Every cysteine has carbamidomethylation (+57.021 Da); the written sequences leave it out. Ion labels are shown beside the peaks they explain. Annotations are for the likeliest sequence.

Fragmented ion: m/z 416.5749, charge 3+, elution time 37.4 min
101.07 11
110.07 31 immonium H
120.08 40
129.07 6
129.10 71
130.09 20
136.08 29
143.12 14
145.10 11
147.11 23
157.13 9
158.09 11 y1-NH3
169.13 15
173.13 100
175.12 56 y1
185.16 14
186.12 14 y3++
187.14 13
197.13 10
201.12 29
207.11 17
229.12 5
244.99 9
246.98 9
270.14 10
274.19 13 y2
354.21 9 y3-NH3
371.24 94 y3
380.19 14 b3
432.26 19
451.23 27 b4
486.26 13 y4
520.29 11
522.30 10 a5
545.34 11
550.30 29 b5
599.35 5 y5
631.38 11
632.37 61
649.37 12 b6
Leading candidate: LEHAVVLDPVR
Conf.: secure
Modified residues: none; Chemical formula: C56H94N16O16; Calculated monoisotopic mass: 1246.7034 Da; Precursor error: -0.4 ppm; Bonds covered: 8 of 10; Neutral mass: 1246.703 Da; Order not fixed by the main ion series: L1-H3

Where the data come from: The protease here was trypsin. Instrument = Q Exactive HF; fragmentation = HCD.